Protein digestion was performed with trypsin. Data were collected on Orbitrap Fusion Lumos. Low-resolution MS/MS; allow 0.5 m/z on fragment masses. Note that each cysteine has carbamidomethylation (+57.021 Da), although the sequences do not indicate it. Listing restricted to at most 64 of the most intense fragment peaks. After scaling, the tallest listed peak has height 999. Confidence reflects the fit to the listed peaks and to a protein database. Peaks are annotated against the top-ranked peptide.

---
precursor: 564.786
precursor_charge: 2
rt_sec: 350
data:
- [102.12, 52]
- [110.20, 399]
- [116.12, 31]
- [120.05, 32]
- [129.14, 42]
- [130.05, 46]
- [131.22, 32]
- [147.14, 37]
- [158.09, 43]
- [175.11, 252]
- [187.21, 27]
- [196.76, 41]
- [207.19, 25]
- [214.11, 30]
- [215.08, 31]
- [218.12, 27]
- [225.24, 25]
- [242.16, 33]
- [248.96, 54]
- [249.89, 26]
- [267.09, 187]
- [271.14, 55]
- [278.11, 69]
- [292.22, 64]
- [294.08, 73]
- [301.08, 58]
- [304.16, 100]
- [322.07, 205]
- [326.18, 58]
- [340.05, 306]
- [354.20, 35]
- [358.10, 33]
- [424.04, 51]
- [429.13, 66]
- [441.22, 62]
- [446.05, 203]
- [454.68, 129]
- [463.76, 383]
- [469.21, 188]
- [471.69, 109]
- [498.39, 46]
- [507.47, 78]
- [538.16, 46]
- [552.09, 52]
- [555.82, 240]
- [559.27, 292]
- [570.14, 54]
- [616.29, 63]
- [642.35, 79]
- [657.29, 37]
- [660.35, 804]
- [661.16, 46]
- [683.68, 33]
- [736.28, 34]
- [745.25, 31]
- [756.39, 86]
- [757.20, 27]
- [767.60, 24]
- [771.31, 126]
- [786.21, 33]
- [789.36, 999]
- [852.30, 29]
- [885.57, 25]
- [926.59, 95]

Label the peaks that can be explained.
789.36 = y7 | 660.35 = y6 | 110.20 = immonium H | 463.76 = y8^2 | 340.05 = b3 | 559.27 = y5 | 175.11 = y1 | 555.82 = parent-H2O^2 | 322.07 = b3-H2O | 446.05 = y4 | 469.21 = b4 | 454.68 = y8-H2O^2 | 771.31 = y7-H2O | 926.59 = y8 | 642.35 = y6-H2O | 441.22 = a4 | 570.14 = b5 | 552.09 = b5-H2O | 661.16 = y6 iso1 | 158.09 = y1-NH3 | 736.28 = b7-H2O | 358.10 = y3-NH3

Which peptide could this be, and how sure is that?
{"DSHETIASLR": "99%"}

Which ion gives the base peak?
m/z 789.36 is y7: the last 7 residues (ETIASLR), charge 1+.